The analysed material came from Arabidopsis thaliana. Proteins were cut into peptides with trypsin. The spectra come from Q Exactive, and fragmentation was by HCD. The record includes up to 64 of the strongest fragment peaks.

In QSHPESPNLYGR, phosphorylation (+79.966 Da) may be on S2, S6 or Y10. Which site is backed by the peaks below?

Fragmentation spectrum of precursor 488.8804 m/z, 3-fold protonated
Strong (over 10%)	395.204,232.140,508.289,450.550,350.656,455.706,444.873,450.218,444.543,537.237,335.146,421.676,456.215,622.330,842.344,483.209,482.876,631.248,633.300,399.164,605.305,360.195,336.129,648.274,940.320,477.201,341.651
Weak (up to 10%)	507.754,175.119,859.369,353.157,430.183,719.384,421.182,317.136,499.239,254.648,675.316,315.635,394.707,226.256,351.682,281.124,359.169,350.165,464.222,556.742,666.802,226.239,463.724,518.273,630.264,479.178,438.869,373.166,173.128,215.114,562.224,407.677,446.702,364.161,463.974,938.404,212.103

Ion(s) b3 at 353.157 and y9^2 at 556.742: match for S6, no match for S2. The observation of y3 at 395.204, y4 at 508.289 and y5 at 622.330 is consistent with S6 and inconsistent with Y10. The modification resides on S6; written in full, QSHPES[+79.9663]PNLYGR.

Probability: 0.99
Marked peaks: 175.119: y1, 232.140: y2, 395.204: y3, 508.289: y4, 254.648: y4^2, 622.330: y5, 719.384: y6, 360.195: y6^2, 556.742: y9^2, 353.157: b3, 479.178: b8^2, 215.114: y2-17, 605.305: y5-17, 351.682: y6-17^2, 394.707: y7-98^2, 507.754: y9-98^2, 335.146: b3-18, 336.129: b3-17, 562.224: b5-17, 281.124: b5-18^2, 648.274: b6-98, 373.166: b7-98^2, 859.369: b8-98, 940.320: b8-17, 482.876: prec-18^3, 483.209: prec-17^3, 212.103: internal-PN, 364.161: internal-HPE